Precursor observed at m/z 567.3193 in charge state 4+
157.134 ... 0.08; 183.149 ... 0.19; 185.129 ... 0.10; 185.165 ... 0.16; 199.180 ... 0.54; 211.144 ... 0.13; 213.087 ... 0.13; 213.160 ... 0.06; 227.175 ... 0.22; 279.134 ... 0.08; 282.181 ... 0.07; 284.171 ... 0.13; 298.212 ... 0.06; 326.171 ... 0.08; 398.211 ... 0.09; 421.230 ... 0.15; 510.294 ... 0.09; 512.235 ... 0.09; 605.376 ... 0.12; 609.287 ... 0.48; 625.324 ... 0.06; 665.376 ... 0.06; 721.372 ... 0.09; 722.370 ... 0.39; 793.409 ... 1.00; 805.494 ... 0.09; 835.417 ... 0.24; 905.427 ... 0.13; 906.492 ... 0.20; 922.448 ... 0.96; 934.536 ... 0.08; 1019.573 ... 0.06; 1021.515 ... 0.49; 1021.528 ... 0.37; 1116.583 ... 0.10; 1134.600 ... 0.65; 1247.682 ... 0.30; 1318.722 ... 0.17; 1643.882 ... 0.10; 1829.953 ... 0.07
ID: LIPLADPDLAILVSNSNVHHK (confident)
Modified residues: none
Precursor mass error: -0.0 ppm
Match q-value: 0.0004
Measured neutral mass: 2265.248 Da
Stretches of unproven order: P3-L4, A5-D6, P7-L9, S16-V18, H20-K21
Peaks accounted for: 157.134 internal-LA-CO, 183.149 internal-IP-CO, 185.129 internal-LA, 185.165 internal-LV-CO, 199.180 a(2), 211.144 internal-IP, 213.087 internal-DP, 213.160 internal-LV, 227.175 b(2), 282.181 internal-PLA, 284.171 y(2), 298.212 internal-LAI, 326.171 internal-PDL, 421.230 y(3), 510.294 internal-PDLAI, 609.287 internal-PLADPD, 721.372 y(6), 835.417 y(7), 905.427 y(8)-NH3, 922.448 y(8), 1019.573 b(10), 1021.515 y(9), 1116.583 y(10)-H2O, 1134.600 y(10), 1247.682 y(11), 1318.722 y(12), 1643.882 y(15), 1829.953 y(17)

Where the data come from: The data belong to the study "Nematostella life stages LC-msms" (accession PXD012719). Organism of origin: Nematostella vectensis. Proteins were proteolysed with trypsin. Data were collected on Q Exactive. These are deconvoluted peaks, so an ion of higher charge, the precursor included, can appear at its 1+ m/z.